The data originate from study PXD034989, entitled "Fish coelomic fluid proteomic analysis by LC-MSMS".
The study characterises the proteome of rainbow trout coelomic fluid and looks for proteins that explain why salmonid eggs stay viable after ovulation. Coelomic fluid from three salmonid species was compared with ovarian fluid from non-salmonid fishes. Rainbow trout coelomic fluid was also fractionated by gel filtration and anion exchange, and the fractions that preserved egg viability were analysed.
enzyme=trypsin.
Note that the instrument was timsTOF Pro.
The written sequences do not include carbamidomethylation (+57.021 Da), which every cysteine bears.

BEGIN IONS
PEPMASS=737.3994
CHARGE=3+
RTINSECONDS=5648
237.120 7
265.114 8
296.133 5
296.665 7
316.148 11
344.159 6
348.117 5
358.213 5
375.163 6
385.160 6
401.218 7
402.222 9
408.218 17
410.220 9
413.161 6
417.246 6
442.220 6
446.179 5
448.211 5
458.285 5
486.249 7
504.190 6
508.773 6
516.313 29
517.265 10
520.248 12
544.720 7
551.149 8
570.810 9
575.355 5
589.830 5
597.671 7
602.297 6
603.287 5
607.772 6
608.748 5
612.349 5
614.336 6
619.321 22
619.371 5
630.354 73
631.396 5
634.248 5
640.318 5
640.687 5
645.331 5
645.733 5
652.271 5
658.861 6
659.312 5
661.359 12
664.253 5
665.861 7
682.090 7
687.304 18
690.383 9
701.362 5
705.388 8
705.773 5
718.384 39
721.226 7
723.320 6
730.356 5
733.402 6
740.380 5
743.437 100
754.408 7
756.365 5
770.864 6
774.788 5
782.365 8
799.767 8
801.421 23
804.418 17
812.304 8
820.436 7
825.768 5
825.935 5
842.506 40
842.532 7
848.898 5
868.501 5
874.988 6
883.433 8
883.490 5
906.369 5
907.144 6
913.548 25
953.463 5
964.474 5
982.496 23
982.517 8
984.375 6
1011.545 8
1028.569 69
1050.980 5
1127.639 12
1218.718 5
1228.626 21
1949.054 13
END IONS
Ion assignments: y3 +ELR (417.246), y4 +V (516.313), y5 +N (630.354), y6 +L (743.437), y7 +V (842.506), y8 +A (913.548), y9 +D (1028.569), y10 +V (1127.639), b2 +TY (265.114), b6 (687.304), b8 +PV (883.433), b9 +V (982.496), y5-H2O (612.349), y9-NH3 (1011.545), b3-H2O (344.159), b9-H2O (964.474), a2 (237.120), a6 (659.312), internal TVD (316.148), internal YPN (375.163), internal PNPNP (520.248), internal PNPNPV (619.321)
Proposed peptides: {"TYPNPNPVVTVDAVLNVELR": 0.99}
Modified residues: none | Elemental formula: C99H160N26O31 | Calculated mass: 2209.1743 Da | Precursor error: +0.9 ppm | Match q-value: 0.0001 | Measured neutral mass: 2209.176 Da | Order not fixed by the main ion series: T1-Y2, P3-N6, P7-V8, E18-R20